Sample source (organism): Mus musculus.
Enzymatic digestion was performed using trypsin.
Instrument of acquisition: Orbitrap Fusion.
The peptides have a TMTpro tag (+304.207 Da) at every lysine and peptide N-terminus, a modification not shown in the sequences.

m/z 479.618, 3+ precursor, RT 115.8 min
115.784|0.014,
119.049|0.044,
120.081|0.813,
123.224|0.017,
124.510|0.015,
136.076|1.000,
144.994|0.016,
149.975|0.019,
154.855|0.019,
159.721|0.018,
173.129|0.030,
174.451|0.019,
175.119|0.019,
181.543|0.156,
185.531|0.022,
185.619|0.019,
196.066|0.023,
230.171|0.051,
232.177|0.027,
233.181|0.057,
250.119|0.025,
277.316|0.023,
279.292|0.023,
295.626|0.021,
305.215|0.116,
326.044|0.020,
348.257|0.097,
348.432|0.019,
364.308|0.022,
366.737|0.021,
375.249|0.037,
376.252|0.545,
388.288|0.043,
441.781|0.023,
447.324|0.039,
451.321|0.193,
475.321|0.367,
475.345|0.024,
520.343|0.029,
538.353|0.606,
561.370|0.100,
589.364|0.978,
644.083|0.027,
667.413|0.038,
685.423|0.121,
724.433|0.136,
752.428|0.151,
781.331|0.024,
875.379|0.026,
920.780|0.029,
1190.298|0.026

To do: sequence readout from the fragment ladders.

Precursor (3+) at m/z 479.618: neutral mass 1435.832 Da.

y fragments, read from the C-terminus, starting with one water and one proton (19.018):
y1 451.321: +432.303 = K(+304.21)
y2 538.353: +87.032 = S
y3 685.423: +147.070 = F
Gap between the last y ion and the whole peptide (MH+): 751.42 = a stretch of undetermined residues

b series (read from the N-terminus; start 1.007, a proton):
b1 376.252: +375.245 = A with the terminal +304.21
b2 475.321: +99.069 = V
b3 589.364: +114.043 = N
b4 752.428: +163.064 = Y
How far from the last b ion to MH+ minus water? 666.40 = a stretch of undetermined residues

The peptide comes out as AVNYFSK, calculated mass 1435.832 Da.

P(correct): 99%
Peak labels: 120.081 immonium F | 136.076 immonium Y | 305.215 cleaved tag | 348.257 a1 | 376.252 b1 | 447.324 a2 | 451.321 y1 | 475.321 b2 | 520.343 y2-H2O | 538.353 y2 | 561.370 a3 | 589.364 b3 | 667.413 y3-H2O | 685.423 y3 | 724.433 a4 | 752.428 b4